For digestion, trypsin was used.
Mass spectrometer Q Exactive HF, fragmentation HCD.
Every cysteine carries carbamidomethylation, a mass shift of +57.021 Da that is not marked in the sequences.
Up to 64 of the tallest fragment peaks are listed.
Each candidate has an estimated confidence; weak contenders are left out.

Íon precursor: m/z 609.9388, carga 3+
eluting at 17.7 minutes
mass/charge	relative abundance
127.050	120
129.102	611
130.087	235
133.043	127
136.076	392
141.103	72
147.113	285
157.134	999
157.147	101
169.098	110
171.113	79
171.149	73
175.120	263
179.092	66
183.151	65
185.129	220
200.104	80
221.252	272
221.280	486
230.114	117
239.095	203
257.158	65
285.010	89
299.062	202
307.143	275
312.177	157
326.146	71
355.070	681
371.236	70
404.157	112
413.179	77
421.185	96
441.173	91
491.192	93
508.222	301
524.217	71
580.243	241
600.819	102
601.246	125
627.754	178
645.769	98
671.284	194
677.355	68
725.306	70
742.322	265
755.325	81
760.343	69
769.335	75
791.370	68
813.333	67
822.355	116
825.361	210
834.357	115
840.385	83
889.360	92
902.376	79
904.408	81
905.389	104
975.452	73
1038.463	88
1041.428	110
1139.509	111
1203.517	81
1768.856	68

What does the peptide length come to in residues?
16 residues in total.

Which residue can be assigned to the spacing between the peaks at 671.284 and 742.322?
The interval measures 71.038 and matches alanine (A), residue mass 71.037.

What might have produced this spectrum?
{"ALDTSHTNVM(ox)AYSNCK": "very strong"}

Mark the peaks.
* 147.113 = y1
* 307.143 = y2
* 421.185 = y3
* 508.222 = y4
* 671.284 = y5
* 742.322 = y6
* 889.360 = y7
* 1203.517 = y10
* 822.355 = y14²⁺
* 185.129 = b2
* 840.385 = b8
* 129.102 = y1-H2O
* 130.087 = y1-NH3
* 404.157 = y3-NH3
* 491.192 = y4-NH3
* 725.306 = y6-NH3
* 825.361 = y7-CH4SO
* 813.333 = y14-H2O²⁺
* 1139.509 = b11-H2O
* 157.134 = a2
* 326.146 = TSH internal
* 441.173 = DTSH internal
* 133.043 = imm. C(cam)
* 136.076 = imm. Y

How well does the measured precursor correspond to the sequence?
Calc. m/z 609.9382, error +1.0 ppm.

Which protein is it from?
L-lactate dehydrogenase (PF3D7_1324900, Q76NM3), residues 45 to 60.